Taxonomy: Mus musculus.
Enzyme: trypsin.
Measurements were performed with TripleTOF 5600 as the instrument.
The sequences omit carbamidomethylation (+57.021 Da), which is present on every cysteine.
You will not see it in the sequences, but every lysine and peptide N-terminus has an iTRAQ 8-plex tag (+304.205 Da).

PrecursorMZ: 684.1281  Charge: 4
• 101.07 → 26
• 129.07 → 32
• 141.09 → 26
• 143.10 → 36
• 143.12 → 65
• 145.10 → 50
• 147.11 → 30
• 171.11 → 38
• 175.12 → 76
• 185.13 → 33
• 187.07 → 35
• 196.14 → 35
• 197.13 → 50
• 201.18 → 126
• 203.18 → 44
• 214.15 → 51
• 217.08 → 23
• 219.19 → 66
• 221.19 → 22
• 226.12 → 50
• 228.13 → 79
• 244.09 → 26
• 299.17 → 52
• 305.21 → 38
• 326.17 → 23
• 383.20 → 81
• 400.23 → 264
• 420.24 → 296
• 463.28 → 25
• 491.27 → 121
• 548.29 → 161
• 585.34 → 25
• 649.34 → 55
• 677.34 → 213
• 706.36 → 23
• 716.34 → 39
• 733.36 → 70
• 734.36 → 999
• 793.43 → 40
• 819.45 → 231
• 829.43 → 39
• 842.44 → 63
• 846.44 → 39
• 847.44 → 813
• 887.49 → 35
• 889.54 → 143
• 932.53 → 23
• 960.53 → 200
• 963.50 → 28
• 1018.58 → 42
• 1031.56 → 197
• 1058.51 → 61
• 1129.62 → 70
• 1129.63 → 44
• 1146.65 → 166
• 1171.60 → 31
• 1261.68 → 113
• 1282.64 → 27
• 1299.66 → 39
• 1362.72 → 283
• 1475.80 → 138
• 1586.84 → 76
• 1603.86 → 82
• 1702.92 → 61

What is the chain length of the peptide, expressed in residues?
A total of 20 residues.

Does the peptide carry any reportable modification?
No, none to report.

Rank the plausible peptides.
DAGEGLLAVQITDQEGKPQR, 0.99

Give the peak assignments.
101.07	Imm-Q
129.07	AG internal
143.12	GL-CO internal
171.11	GL internal
175.12	y1
185.13	LA internal
187.07	GE internal
217.08	TD internal
226.12	PQ internal
228.13	VQ internal
244.09	DQ internal
299.17	AVQ internal
305.21	intact tag
383.20	y3-NH3
400.23	y3
420.24	b1
463.28	a2
491.27	b2
548.29	b3
649.34	a4
677.34	b4
706.36	a5
716.34	b5-H2O
734.36	b5
793.43	y11-H2O++
819.45	a6
829.43	b6-H2O
847.44	b6
887.49	y13++
889.54	y5
932.53	a7
960.53	b7
1018.58	y6
1031.56	b8
1129.63	y7-NH3
1146.65	y7
1261.68	y8
1362.72	y9
1475.80	y10
1586.84	y11-NH3
1603.86	y11
1702.92	y12

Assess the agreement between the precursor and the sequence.
Theory gives m/z 684.1302; the error is then -3.1 ppm.

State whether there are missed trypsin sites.
There are none.

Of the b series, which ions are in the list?
b1, b2, b3, b4, b5, b6, b7 and b8.

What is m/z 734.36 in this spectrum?
m/z 734.36: b5, the first 5 residues (DAGEG), charge 1+.